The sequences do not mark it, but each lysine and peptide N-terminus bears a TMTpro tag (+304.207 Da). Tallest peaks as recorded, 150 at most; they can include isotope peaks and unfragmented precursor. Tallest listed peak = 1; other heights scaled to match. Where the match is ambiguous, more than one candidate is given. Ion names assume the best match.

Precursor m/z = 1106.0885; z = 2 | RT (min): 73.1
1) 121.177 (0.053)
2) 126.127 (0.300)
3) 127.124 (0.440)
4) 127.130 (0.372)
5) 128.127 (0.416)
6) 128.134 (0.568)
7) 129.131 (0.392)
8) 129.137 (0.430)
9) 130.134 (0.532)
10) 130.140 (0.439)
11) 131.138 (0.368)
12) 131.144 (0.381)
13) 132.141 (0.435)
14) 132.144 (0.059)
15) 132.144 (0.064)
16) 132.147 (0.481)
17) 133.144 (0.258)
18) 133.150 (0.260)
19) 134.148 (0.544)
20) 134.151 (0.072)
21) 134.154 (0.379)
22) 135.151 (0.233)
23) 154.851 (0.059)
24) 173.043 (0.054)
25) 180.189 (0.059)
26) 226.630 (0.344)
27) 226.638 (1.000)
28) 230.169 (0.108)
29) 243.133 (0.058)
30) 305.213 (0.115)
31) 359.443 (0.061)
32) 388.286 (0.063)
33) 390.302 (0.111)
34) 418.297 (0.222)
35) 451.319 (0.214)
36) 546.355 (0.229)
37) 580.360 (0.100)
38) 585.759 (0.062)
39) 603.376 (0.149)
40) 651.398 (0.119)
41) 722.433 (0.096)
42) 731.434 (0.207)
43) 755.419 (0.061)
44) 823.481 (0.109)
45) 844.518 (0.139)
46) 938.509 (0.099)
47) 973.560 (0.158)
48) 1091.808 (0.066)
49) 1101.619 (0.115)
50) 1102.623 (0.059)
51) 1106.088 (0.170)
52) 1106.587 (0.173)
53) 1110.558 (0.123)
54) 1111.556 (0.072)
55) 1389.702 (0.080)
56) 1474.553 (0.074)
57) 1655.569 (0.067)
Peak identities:
- y1, 451.319
- y2, 580.360
- y3, 651.398
- y4, 722.433
- y5, 823.481
- y6, 938.509
- y8, 1110.558
- b1, 418.297
- b2, 546.355
- b3, 603.376
- b4, 731.434
- b5, 844.518
- b6, 973.560
- b7, 1101.619
- a1, 390.302
- precursor^2+, 1106.088
- int LE, 243.133
- cleaved tag, 305.213
- tag reporter, 126.127
- tag reporter, 127.124
- tag reporter, 127.130
- tag reporter, 128.127
- tag reporter, 128.134
- tag reporter, 129.131
- tag reporter, 129.137
- tag reporter, 130.134
- tag reporter, 130.140
- tag reporter, 131.138
- tag reporter, 131.144
- tag reporter, 132.141
- tag reporter, 132.144
- tag reporter, 132.144
- tag reporter, 132.147
- tag reporter, 133.144
- tag reporter, 133.150
- tag reporter, 134.148
- tag reporter, 134.151
- tag reporter, 134.154
- tag reporter, 135.151
- b7 13C, 1102.623
- precursor^2+ 13C, 1106.587
- y8 13C, 1111.556
Candidates, best first:
#1 LQGQLEQGDDTAAEK, probability 99%
Precursor mass error: -2.3 ppm | Cleavages seen: 13 of 14 | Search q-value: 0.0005 | From protein: ATP-binding cassette sub-family F member 1 (Abcf1, Q6P542) | Neutral mass: 2210.162 Da | Order not fixed by the main ion series: G8-D9

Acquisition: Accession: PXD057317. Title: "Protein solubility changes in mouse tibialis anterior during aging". Taxon: Mus musculus. The study examines age-related changes in protein solubility (the insoluble proteome) in mouse tibialis anterior muscle. Soluble and insoluble tissue fractions from mice of different ages were labelled with 18-plex TMT, pooled, and fractionated before LC-MS/MS. Recorded for this sample: material: tibialis anterior muscle; fraction: 54. The protein sample was treated with trypsin for digestion. The instrument was Orbitrap Exploris 480, and the fragmentation method was HCD.